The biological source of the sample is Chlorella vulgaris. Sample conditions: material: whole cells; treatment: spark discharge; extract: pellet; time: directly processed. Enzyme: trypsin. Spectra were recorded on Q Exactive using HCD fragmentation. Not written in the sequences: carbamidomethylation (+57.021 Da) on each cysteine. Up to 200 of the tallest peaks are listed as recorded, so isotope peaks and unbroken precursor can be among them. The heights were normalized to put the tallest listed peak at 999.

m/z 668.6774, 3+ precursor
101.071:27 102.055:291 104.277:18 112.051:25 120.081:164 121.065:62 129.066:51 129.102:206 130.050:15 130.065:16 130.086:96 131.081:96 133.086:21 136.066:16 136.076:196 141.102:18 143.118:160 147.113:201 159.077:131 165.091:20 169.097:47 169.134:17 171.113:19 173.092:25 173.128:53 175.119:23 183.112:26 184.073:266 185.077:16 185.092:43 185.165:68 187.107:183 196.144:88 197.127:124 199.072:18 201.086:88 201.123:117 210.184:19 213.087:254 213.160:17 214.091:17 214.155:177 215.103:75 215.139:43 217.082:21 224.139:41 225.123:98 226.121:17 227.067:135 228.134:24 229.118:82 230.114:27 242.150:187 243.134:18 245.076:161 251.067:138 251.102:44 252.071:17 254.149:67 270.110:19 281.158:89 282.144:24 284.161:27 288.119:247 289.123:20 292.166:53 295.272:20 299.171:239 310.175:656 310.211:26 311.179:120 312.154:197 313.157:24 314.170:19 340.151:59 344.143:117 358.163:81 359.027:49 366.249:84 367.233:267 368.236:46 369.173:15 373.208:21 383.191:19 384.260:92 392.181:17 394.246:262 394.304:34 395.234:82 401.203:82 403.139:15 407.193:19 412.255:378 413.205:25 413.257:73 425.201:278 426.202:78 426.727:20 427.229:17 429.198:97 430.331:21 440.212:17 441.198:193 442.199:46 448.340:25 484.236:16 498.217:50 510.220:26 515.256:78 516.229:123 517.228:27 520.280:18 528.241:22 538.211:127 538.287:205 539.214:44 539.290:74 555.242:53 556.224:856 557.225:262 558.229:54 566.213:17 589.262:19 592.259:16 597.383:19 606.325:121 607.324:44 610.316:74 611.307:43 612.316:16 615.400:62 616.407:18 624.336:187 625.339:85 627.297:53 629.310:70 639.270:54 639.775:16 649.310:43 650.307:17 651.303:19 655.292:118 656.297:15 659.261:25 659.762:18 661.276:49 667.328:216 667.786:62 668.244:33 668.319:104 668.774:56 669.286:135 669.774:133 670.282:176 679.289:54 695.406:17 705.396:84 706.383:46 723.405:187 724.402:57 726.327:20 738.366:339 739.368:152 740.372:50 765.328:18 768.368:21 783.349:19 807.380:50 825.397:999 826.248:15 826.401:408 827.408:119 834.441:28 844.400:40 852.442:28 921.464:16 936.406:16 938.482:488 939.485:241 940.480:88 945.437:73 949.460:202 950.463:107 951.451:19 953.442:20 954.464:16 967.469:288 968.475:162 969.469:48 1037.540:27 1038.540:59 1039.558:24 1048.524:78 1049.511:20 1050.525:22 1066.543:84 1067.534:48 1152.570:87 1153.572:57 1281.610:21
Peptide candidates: {"QIGIPDVEDVISAELDYK": "firm"}
Modifications: none; Monoisotopic mass: 2003.0099 Da; Error: +0.2 ppm; Neutral mass: 2003.010 Da; Order not fixed by the main ion series: Q1-I2, P5-D6, A13-E14
Peak annotations: 825.397: y7, 556.224: int(PDVED), 310.175: y2, 938.482: y8, 826.401: y7 M+1, 412.255: b4, 738.366: y6, 102.055: imm(E), 967.469: b9, 425.201: y3, 394.246: b4-18, 557.225: int(PDVED) M+1, 213.087: int(PD), 288.119: int(SAE), 939.485: y8 M+1, 299.171: b3, 129.102: y1-18, 538.287: y4, 949.460: b9-18, 147.113: y1, 312.154: int(PDV), 136.076: imm(Y), 441.198: int(PDVE), 624.336: b6, 723.405: b7, 242.150: b2, 187.107: int(DV-28), 214.155: a2, 968.475: b9 M+1, 245.076: int(ED), 143.118: int(IG-28), 739.368: y6 M+1, 227.067: int(ED-18), 159.077: int(SA), 606.325: b6-18, 311.179: y2 M+1, 827.408: y7 M+2, 655.292: int(PDVEDV), 344.143: int(DVE), 201.123: int(IS), 950.463: b9-18 M+1, 225.123: b2-17, 429.198: int(AELD), 130.086: y1-17, 131.081: int(SA-28), 384.260: a4, 281.158: b3-18, 201.086: int(AE), 1152.570: y10, 625.339: b6 M+1, 705.396: b7-18, 1066.543: b10, 401.203: int(ISAE), 229.118: int(VE), 395.234: b4-17, 358.163: int(ELD), 426.202: y3 M+1, 1048.524: b10-18, 215.103: int(DV), 539.290: y4 M+1, 413.257: b4 M+1, 185.165: int(VI-28), 1038.540: a10, 340.151: int(ELD-18), 724.402: b7 M+1, 1153.572: y10 M+1, 558.229: int(PDVED) M+2, 292.166: y2-18, 173.128: int(IS-28), 807.380: y7-18, 740.372: y6 M+2, 706.383: b7-17, 442.199: int(PDVE) M+1, 607.324: b6-18 M+1, 649.310: y5-18, 185.092: int(PD-28), 215.139: int(EL-28), 224.139: b2-18, 852.442: b8, 834.441: b8-18, 1037.540: y9, 101.071: a1, 183.112: int(IS-18), 173.092: int(AE-28), 413.205: y7^2, 313.157: int(PDV) M+1, 282.144: b3-17, 1281.610: y11, 217.082: int(ED-28), 289.123: int(SAE) M+1, 1049.511: b10-17, 270.110: int(SAE-18), 171.113: int(IG), 314.170: int(AEL), 407.193: y3-18, 383.191: int(GIPD), 243.134: int(EL), 520.280: y4-18, 650.307: y5-18 M+1, 392.181: int(LDY), 695.406: a7, 213.160: int(VI), 214.091: int(PD) M+1, 921.464: y8-17, 656.297: int(PDVEDV) M+1